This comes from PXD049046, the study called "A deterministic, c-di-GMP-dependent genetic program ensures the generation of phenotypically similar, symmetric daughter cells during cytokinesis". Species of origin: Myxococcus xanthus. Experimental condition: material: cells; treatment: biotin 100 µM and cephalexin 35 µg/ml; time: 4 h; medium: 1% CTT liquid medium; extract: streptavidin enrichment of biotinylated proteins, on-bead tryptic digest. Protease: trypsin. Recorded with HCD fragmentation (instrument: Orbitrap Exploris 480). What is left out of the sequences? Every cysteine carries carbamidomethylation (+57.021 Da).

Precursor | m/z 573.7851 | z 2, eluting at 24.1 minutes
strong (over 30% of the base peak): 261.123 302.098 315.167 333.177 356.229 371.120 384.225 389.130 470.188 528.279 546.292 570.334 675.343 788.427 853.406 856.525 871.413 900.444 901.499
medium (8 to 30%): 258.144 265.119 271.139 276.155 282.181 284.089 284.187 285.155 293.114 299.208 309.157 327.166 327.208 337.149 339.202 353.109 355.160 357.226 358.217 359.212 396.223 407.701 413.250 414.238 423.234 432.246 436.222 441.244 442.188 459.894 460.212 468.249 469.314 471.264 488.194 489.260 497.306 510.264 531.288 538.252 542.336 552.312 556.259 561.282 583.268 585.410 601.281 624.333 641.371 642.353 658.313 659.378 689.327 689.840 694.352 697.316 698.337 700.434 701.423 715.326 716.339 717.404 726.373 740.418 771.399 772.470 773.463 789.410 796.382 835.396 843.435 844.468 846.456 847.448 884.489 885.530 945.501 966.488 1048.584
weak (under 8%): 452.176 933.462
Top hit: DEGSVLGGVGLGS (confidence 0.99)
Explained intensity: 40%
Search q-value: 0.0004
Residues whose order the peaks leave open: D1-G3, L11-S13
Identified fragments:
- y3, 276.155
- y4, 333.177
- y5, 432.246
- y6, 489.260
- y7, 546.292
- y8, 659.378
- b3, 302.098
- b4, 389.130
- b5, 488.194
- b6, 601.281
- b7, 658.313
- b8, 715.326
- b10, 871.413
- y3-H2O, 258.144
- y4-H2O, 315.167
- y5-H2O, 414.238
- y6-H2O, 471.264
- y7-H2O, 528.279
- y8-H2O, 641.371
- y9-H2O, 740.418
- y11-H2O, 884.489
- b3-H2O, 284.089
- b4-H2O, 371.120
- b5-H2O, 470.188
- b6-H2O, 583.268
- b8-H2O, 697.316
- b9-H2O, 796.382
- b10-H2O, 853.406
- b11-H2O, 966.488
- int(GGVG), 271.139